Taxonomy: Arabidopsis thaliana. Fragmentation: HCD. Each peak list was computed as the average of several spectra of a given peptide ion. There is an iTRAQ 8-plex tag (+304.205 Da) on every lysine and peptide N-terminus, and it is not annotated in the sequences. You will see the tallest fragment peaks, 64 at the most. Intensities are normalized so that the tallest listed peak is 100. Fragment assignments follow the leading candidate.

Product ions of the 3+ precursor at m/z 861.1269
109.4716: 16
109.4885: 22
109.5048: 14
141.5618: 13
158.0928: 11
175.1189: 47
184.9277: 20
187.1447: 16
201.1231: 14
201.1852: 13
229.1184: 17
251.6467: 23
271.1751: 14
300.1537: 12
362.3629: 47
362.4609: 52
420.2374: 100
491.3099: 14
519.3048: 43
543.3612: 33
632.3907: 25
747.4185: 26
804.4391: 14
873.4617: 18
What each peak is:
175.1189: y1 +R
543.3612: y5
420.2374: b1 +D
519.3048: b2 +V
632.3907: b3 +L
747.4185: b4 +D
804.4391: b5 +G
158.0928: y1-NH3
271.1751: y2-NH3
873.4617: b6-H2O
491.3099: a2
201.1231: LD-CO internal
229.1184: LD internal
300.1537: ADL internal
Sequences that fit:
1. DVLDGSSVGFVETLEADLAALR [90%]
Mods: only the fixed ones; Molecular formula: C106[13C]7H185N28[15N]O39; Calculated monoisotopic mass: 2580.3590 Da; Explained intensity: 62%; Bond coverage: 7 of 21; Residues whose order the peaks leave open: S6-D17, L18-L21